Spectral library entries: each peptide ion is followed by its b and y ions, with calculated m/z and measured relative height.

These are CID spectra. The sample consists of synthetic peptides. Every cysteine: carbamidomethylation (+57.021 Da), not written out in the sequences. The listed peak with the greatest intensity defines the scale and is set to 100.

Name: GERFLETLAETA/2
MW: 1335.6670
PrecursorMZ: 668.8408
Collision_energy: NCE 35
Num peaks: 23
191.103 2 y2
320.145 4 y3
343.172 2 b3
391.182 4 y4
417.211 2 b7 2+
473.753 2 b8 2+
490.241 2 b4
504.266 4 y5
509.272 8 b9 2+
573.793 20 b10 2+
575.809 26 y10 2+
603.325 10 b5
605.314 9 y6
624.317 100 b11 2+
640.330 20 y11 2+
732.367 14 b6
734.357 4 y7
833.415 8 b7
847.441 1 y8
946.499 29 b8
994.509 2 y9
1017.536 28 b9
1146.579 36 b10

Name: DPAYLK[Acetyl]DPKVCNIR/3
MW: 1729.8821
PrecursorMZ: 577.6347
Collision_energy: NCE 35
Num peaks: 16
213.087 3 b2
284.124 12 b3
402.246 1 y3
443.750 100 y7 2+
447.187 12 b4
501.263 6 y8 2+
560.271 9 b5
562.277 3 y4
586.316 15 y9 2+
642.858 65 y10 2+
661.345 4 y5
724.390 57 y11 2+
730.377 6 b6
759.909 30 y12 2+
845.404 30 b7
886.493 4 y7

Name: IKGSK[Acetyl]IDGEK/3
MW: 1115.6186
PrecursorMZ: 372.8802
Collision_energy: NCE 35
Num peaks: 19
147.113 7 y1
276.155 1 y2
278.676 4 b5 2+
281.148 13 y5 2+
299.208 2 b3
333.177 24 y3
335.218 19 b6 2+
366.200 34 y6 2+
386.240 2 b4
392.732 13 b7 2+
409.716 3 y7 2+
421.243 2 b8 2+
438.227 2 y8 2+
448.204 30 y4
485.764 12 b9 2+
502.275 100 y9 2+
556.345 10 b5
561.288 12 y5
669.429 2 b6

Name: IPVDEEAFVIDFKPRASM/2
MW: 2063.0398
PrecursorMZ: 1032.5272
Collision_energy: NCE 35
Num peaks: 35
425.239 7 b4
464.229 4 y4
554.282 7 b5
561.281 49 y5
655.850 8 y11 2+
683.325 20 b6
689.376 30 y6
691.368 7 y12 2+
752.390 11 b13 2+
754.362 30 b7
755.890 5 y13 2+
800.917 4 b14 2+
820.411 24 y14 2+
836.445 100 y7
877.925 18 y15 2+
878.967 11 b15 2+
901.430 22 b8
914.486 8 b16 2+
927.459 7 y16 2+
951.472 42 y8
958.002 18 b17 2+
975.985 54 y17 2+
1000.499 49 b9
1064.556 50 y9
1113.583 17 b10
1163.624 30 y10
1228.610 35 b11
1310.693 25 y11
1375.678 12 b12
1381.730 18 y12
1503.773 10 b13
1510.772 12 y13
1639.815 4 y14
1754.842 5 y15
1853.910 3 y16

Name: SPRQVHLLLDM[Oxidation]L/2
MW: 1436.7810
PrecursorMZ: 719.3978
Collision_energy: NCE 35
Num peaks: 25
279.137 10 y2
341.193 2 b3
353.193 2 b6 2+
394.164 12 y3
409.735 9 b7 2+
466.277 26 b8 2+
469.252 3 b4
485.276 2 y8 2+
507.248 15 y4
522.819 15 b9 2+
549.305 4 y9 2+
568.320 19 b5
580.333 32 b10 2+
620.332 19 y5
627.355 9 y10 2+
653.850 100 b11 2+
675.882 13 y11 2+
705.379 38 b6
733.416 6 y6
818.463 30 b7
870.475 12 y7
931.547 38 b8
969.544 5 y8
1044.631 24 b9
1159.658 17 b10

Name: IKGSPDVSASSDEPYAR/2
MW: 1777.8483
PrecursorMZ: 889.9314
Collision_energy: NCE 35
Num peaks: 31
386.240 7 b4
409.219 2 y3
428.232 1 b9 2+
483.293 1 b5
506.272 60 y4
598.320 19 b6
635.315 93 y5
637.299 2 b13 2+
697.388 33 b7
740.831 2 y14 2+
750.342 8 y6
767.357 1 b15 2+
769.342 4 y15 2+
784.420 8 b8
833.389 54 y16 2+
837.374 28 y7
855.457 13 b9
924.406 37 y8
942.489 5 b10
995.443 31 y9
1029.521 2 b11
1082.475 84 y10
1144.548 72 b12
1181.543 49 y11
1273.591 31 b13
1296.570 8 y12
1393.623 100 y13
1480.655 9 y14
1533.707 1 b15
1537.677 61 y15
1604.744 5 b16

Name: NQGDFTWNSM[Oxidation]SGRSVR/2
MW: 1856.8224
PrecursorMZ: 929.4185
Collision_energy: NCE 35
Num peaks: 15
361.219 2 y3
517.320 1 y4
574.342 2 y5
648.809 1 y11 2+
661.374 2 y6
663.273 1 b6
722.344 100 y12 2+
779.857 2 y13 2+
808.409 4 y7
849.353 1 b7
872.397 2 y15 2+
895.441 2 y8
963.396 1 b8
1497.618 2 b13
1683.718 4 b15

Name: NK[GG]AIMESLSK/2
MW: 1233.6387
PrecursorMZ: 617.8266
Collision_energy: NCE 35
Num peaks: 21
234.145 5 y2
282.155 2 y5 2+
347.229 2 y3
357.188 38 b2
428.225 17 b3
434.261 14 y4
444.716 2 b7 2+
501.258 2 b8 2+
541.309 19 b4
544.774 3 b9 2+
560.805 53 y9 2+
563.304 15 y5
672.350 6 b5
694.344 45 y6
801.392 8 b6
807.428 42 y7
878.465 100 y8
888.424 2 b7
1001.508 5 b8
1088.541 5 b9
1120.603 1 y9

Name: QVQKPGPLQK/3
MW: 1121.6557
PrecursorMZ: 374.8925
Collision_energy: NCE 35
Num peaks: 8
243.158 10 y4 2+
320.195 100 y6 2+
368.211 10 b7 2+
384.242 100 y7 2+
448.272 90 y8 2+
485.308 20 y4
488.782 40 b9 2+
639.382 10 y6